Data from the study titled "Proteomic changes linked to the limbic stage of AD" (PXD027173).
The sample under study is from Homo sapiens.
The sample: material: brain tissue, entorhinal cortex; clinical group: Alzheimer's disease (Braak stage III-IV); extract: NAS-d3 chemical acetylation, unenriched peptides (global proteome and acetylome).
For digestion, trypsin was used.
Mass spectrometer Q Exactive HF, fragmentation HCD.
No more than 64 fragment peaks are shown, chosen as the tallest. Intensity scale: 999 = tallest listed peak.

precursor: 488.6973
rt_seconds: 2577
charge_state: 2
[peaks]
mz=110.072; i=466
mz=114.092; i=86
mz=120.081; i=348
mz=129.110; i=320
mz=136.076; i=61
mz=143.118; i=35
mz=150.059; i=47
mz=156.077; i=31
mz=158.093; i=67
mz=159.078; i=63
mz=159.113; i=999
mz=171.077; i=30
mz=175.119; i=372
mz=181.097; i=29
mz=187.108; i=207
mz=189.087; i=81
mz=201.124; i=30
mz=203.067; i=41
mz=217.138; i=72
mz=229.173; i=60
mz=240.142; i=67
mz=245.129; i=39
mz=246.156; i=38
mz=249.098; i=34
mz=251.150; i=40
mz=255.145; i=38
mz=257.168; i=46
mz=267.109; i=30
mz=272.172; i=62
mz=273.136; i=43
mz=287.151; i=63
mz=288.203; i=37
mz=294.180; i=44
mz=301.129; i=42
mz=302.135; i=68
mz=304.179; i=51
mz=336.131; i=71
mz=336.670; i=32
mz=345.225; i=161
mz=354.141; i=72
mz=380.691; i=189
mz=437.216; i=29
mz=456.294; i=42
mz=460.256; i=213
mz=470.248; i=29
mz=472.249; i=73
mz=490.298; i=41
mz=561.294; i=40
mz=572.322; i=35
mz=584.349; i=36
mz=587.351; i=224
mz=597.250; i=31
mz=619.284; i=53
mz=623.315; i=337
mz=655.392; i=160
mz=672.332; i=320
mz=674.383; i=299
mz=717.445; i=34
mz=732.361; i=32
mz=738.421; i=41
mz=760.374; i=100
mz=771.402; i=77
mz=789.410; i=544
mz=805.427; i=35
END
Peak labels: y1 at 150.059; b2 at 251.150; b4 at 437.216; b5 at 597.250; immonium H at 110.072
Proposed sequence: HLDAC[+57.0215]ETM
Probability correct: 0.45
Lower-ranked matches: another sequence or form 0.55
Measured neutral mass: 975.380 Da